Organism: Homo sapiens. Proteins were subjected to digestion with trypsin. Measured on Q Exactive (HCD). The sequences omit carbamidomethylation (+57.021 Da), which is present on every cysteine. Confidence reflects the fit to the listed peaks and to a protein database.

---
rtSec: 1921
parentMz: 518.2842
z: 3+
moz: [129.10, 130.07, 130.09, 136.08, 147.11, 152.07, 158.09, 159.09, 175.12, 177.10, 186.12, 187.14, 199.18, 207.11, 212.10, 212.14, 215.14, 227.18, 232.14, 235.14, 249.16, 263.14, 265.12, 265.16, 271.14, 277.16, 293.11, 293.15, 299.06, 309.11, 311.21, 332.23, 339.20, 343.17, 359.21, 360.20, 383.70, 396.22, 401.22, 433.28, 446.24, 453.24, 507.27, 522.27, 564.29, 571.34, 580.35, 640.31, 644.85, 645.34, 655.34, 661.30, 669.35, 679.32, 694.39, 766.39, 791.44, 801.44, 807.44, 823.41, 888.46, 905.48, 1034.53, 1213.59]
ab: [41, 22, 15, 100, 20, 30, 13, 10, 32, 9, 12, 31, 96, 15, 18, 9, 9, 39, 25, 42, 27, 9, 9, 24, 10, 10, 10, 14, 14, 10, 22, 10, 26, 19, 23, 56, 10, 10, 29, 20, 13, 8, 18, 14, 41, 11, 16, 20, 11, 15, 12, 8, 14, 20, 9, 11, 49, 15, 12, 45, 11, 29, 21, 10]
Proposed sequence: unknown